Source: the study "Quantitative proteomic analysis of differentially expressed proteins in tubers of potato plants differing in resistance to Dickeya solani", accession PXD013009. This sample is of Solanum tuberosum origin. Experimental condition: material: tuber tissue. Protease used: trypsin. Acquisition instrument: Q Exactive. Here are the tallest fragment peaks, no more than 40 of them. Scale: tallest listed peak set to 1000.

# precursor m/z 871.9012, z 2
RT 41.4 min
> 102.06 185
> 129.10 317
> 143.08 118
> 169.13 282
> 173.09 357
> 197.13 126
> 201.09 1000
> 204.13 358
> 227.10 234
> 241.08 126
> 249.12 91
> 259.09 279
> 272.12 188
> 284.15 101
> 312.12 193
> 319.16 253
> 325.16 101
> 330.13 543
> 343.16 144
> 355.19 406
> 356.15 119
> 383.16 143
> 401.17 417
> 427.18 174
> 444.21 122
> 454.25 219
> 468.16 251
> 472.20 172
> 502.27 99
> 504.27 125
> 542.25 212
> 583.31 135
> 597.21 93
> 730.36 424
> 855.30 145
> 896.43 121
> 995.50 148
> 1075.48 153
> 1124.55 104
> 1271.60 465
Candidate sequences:
1) AEEAAPVSEEPEKVEE, probability 0.90
PTMs: none
Molecular formula: C73H115N17O32
Calculated mass: 1741.7894 Da
Precursor mass error: -0.9 ppm
Intensity explained: 62%
Backbone bonds with an ion: 7 of 15
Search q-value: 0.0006
From protein: Induced stolen tip protein TUB8-like (KY290_006860, A0ABQ7W3Y8)
Measured neutral mass: 1741.788 Da
Residues the ladder does not order: A1-E2, P6-V7, S8-E10, P11-E12, K13-E16
Ion assignments: 201.09 is b2, 330.13 is b3, 1271.60 is y11, 730.36 is y6, 401.17 is b4, 173.09 is a2, 259.09 is y2-H2O, 227.10 is int EP, 542.25 is int PVSEE, 312.12 is b3-H2O, 272.12 is int EAA, 102.06 is immonium E, 472.20 is b5, 1075.48 is y9, 383.16 is b4-H2O, 583.31 is int PEKVE, 197.13 is int PV, 504.27 is y4, 444.21 is a5, 356.15 is int EEP, 143.08 is int AA